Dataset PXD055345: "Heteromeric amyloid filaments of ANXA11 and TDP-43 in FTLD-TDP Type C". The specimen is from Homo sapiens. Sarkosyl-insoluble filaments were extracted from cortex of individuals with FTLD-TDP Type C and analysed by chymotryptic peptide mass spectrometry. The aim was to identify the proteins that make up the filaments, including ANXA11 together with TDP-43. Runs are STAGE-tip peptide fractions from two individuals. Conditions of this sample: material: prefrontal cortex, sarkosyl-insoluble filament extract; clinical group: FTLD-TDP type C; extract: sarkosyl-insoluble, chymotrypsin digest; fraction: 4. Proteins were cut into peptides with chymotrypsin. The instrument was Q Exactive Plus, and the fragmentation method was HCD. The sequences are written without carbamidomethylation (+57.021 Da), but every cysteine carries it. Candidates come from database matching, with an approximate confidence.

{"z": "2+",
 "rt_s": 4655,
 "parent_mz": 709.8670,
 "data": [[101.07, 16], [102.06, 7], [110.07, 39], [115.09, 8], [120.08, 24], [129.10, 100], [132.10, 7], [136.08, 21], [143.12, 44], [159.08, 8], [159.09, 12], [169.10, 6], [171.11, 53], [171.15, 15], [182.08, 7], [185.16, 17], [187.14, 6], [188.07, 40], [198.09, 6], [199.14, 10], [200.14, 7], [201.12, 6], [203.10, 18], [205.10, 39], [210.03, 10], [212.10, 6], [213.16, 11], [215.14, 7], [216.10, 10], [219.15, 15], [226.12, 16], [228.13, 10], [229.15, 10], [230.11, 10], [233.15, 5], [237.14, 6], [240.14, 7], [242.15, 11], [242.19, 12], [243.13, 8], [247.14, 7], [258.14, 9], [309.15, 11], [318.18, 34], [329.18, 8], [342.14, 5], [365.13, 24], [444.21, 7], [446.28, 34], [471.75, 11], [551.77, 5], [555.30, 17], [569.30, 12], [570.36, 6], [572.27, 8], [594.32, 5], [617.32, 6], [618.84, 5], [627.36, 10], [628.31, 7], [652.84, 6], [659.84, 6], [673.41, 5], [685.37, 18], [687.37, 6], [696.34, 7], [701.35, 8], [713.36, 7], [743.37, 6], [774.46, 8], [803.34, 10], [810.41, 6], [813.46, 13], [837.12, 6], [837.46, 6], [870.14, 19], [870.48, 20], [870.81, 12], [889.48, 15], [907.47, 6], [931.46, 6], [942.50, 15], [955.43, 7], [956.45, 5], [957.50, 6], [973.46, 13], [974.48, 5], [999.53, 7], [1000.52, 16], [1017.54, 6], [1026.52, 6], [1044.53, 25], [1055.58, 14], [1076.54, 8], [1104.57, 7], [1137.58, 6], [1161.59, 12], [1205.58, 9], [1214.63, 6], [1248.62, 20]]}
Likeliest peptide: VASGSQDTNIKLW
Confidence: confident, 99%
Mods: none; Monoisotopic mass: 1417.7201 Da; Share of listed intensity explained: 30%; Backbone bonds with an ion: 10 of 12; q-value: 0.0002
Peak identities: y1 (205.10), y2 (318.18), y3 (446.28), y5 (673.41), y6 (774.46), y7 (889.48), y8 (1017.54), y9 (1104.57), y10 (1161.59), y11 (1248.62), b2 (171.11), b3 (258.14), b10 (973.46), b12 (1214.63), y8-H2O (999.53), b3-H2O (240.14), a2 (143.12), p-NH3²⁺ (701.35), internal ASG-H2O (198.09), internal ASG (216.10), internal TNI (329.18), internal DTNI (444.21), imm. Q (101.07), imm. W (159.09)